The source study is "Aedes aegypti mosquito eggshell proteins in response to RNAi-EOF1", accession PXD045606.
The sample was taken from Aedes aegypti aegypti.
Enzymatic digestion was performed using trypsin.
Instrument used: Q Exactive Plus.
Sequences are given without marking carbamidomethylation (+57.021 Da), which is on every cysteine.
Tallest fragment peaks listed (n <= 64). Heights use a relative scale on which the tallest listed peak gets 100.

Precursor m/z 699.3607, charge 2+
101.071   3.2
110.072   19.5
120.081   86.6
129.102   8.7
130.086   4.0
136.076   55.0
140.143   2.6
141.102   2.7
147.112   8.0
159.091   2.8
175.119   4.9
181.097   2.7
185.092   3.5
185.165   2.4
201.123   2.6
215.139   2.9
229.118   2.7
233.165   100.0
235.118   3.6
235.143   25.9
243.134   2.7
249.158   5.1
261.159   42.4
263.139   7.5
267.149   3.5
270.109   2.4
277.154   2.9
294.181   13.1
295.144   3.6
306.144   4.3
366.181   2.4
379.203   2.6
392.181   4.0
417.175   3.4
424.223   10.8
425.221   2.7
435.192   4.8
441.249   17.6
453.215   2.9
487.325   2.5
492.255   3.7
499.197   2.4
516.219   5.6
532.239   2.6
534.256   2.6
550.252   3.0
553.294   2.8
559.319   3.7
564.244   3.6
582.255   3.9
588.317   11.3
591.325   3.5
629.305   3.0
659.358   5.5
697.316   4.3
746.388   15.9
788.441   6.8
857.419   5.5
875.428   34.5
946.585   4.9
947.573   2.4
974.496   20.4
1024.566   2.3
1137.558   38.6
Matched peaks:
| m/z | ion |
|---|---|
| 120.081 | imm F |
| 129.102 | y1-H2O+ |
| 130.086 | y1-NH3+ |
| 136.076 | imm Y |
| 147.112 | y1+ |
| 201.123 | internal VE-CO |
| 229.118 | internal VE |
| 233.165 | a2+ |
| 235.143 | internal YV-CO |
| 261.159 | b2+ |
| 263.139 | internal YV |
| 267.149 | internal FF-CO |
| 277.154 | y2-NH3+ |
| 294.181 | y2+ |
| 295.144 | internal FF |
| 306.144 | internal SAF |
| 366.181 | internal AFF |
| 392.181 | internal YVE |
| 424.223 | b3+ |
| 441.249 | y3+ |
| 453.215 | internal SAFF |
| 588.317 | y4+ |
| 659.358 | y5+ |
| 746.388 | y6+ |
| 857.419 | y7-H2O+ |
| 875.428 | y7+ |
| 974.496 | y8+ |
| 1137.558 | y9+ |
Peptide: FIYVESAFFFK (prob. 0.99)
Chemical formula: C73H96N12O16 | Matched intensity: 80% | Backbone bonds with an ion: 9 of 10 | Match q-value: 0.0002 | Neutral mass: 1396.707 Da | Order not shown by the fragments: F1-I2